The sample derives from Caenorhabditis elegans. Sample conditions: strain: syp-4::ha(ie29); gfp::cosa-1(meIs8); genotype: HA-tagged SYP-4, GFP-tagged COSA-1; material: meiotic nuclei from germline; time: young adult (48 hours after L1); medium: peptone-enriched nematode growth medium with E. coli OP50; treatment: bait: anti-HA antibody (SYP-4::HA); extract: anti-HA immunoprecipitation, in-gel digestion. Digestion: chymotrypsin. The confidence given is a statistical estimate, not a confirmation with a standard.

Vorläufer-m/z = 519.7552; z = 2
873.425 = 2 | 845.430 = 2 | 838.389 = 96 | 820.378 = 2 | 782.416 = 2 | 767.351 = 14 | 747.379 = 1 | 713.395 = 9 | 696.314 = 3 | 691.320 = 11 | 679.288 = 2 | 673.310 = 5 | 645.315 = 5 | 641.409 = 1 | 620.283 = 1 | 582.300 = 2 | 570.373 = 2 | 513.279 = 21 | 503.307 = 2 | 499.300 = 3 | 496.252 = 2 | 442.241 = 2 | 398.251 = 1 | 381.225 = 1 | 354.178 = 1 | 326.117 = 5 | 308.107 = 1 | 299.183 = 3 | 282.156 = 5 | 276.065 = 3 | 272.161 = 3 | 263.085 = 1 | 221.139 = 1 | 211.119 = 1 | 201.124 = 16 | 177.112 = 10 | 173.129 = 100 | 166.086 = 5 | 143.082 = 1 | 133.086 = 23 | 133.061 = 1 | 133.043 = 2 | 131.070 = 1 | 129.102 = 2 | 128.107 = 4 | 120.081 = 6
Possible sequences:
  SIAARVDC[Carbamidomethyl]F - secure, 99%
Error: -0.5 ppm | Intensity explained: 72% | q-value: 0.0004 | Organism: Caenorhabditis elegans | Order not shown by the fragments: S1-I2, V6-D7
Matched peaks: 120.081 = immonium F, 133.043 = immonium C(cam), 143.082 = AA internal, 166.086 = y1, 173.129 = a2, 201.124 = b2, 272.161 = b3, 276.065 = DC[Carbamidomethyl] internal, 299.183 = AAR internal, 308.107 = y2-H2O, 326.117 = y2, 398.251 = AARV internal, 442.241 = ARVD internal, 499.300 = b5, 679.288 = y5-NH3, 696.314 = y5, 713.395 = b7, 767.351 = y6, 820.378 = y7-H2O, 838.389 = y7, 845.430 = a8, 873.425 = b8